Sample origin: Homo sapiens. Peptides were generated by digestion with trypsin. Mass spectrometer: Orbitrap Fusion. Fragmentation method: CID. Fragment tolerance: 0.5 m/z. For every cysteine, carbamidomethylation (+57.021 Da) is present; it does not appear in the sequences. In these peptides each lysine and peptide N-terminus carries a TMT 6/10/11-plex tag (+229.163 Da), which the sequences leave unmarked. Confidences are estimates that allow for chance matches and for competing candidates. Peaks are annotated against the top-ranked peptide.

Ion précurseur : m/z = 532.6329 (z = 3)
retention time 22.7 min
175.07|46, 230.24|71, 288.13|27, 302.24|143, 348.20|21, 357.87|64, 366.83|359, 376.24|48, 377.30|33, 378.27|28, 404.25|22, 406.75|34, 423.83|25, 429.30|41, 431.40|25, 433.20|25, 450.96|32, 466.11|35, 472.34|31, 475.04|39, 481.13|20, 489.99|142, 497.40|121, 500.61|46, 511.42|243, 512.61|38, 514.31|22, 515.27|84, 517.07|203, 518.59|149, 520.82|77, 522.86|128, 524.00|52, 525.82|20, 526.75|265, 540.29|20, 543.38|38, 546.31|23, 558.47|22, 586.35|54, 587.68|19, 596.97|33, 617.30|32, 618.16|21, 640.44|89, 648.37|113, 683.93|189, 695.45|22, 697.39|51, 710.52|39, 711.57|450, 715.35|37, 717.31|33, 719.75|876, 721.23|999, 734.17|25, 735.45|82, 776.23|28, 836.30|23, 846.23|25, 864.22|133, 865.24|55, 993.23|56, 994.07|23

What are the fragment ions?
175.07: y1
302.24: y3++
366.83: y4++
404.25: b2
497.40: b7++
515.27: y2-NH3
517.07: b3
526.75: precursor-H2O+++
540.29: y7++
640.44: y9++
648.37: b4
711.57: b9++
735.45: b5
864.22: b6
865.24: b6 iso1
993.23: b7
994.07: b7 iso1

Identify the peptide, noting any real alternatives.
SSLMSEEAKR
Probability: 99%